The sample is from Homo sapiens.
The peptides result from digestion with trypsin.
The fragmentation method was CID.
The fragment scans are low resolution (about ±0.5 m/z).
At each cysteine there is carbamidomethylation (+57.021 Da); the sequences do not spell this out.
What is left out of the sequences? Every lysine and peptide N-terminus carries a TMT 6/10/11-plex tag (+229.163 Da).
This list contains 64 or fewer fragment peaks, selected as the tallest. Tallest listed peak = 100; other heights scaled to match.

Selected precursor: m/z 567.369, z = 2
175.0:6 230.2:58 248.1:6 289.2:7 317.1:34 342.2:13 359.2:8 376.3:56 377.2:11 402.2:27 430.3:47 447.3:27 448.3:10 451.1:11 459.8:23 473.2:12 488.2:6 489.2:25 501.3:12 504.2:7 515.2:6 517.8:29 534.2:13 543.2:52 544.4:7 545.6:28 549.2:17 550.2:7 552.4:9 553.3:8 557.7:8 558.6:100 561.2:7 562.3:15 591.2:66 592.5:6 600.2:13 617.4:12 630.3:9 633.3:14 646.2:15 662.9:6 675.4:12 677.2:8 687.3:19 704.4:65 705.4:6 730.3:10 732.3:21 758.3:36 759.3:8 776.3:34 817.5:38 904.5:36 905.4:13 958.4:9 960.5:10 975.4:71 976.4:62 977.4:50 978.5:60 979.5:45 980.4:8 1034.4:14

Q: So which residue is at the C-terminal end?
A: Lysine, K.

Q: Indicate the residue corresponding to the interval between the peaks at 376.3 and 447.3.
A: gap=71.0; residue=alanine (A); residue mass=71.0

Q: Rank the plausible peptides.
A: SILGSAK
ID confidence: near certain, 99%

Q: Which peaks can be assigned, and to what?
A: 376.3 [y1], 447.3 [y2], 534.2 [y3], 591.2 [y4], 704.4 [y5], 817.5 [y6], 317.1 [b1], 430.3 [b2], 543.2 [b3], 600.2 [b4], 687.3 [b5], 758.3 [b6], 359.2 [y1-NH3], 289.2 [a1], 402.2 [a2], 515.2 [a3], 558.6 [p-H2O++], 377.2 [y1 isotope], 448.3 [y2 isotope], 544.4 [b3 isotope], 705.4 [y5 isotope], 759.3 [b6 isotope]